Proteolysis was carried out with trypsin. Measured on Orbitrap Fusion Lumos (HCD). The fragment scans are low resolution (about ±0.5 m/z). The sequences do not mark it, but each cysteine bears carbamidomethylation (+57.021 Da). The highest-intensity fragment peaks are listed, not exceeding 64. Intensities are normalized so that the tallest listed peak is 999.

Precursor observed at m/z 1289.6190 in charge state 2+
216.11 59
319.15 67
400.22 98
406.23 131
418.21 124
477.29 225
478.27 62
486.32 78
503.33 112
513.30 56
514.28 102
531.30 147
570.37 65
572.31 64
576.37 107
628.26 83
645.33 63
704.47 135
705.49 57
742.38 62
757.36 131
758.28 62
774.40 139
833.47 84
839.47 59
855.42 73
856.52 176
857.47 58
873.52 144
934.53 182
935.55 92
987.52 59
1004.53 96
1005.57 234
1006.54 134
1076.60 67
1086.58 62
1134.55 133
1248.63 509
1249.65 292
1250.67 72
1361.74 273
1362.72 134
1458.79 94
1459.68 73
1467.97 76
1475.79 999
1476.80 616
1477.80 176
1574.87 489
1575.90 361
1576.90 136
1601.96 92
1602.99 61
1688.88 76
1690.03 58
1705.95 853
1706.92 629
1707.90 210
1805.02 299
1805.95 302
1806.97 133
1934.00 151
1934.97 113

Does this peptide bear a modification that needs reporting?
No reportable modification.

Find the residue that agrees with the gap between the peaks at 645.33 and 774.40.
Spacing 129.07 -> glutamate (E), residue mass 129.04.

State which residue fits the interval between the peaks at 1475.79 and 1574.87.
The gap is 99.08, which matches valine (V), residue mass 99.07.

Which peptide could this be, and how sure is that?
MATNINEVMVNINEATEQVASGSR (prob. 0.99)

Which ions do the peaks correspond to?
319.15 y3; 406.23 y4; 477.29 y5; 576.37 y6; 704.47 y7; 833.47 y8; 934.53 y9; 1005.57 y10; 1134.55 y11; 1248.63 y12; 1361.74 y13; 1475.79 y14; 1574.87 y15; 1705.95 y16; 1805.02 y17; 1934.00 y18; 418.21 b4; 531.30 b5; 645.33 b6; 774.40 b7; 873.52 b8; 1004.53 b9; 1458.79 y14-NH3; 1688.88 y16-NH3; 400.22 b4-H2O; 513.30 b5-H2O; 514.28 b5-NH3; 628.26 b6-NH3; 757.36 b7-NH3; 855.42 b8-H2O; 856.52 b8-NH3; 1086.58 b10-NH3; 503.33 a5; 478.27 y5 iso1; 705.49 y7 iso1; 758.28 b7-NH3 iso1; 857.47 b8-NH3 iso1; 935.55 y9 iso1; 1006.54 y10 iso1; 1249.65 y12 iso1; 1362.72 y13 iso1; 1459.68 y14-NH3 iso1; 1476.80 y14 iso1; 1575.90 y15 iso1; 1690.03 y16-NH3 iso1; 1706.92 y16 iso1; 1805.95 y17 iso1; 1934.97 y18 iso1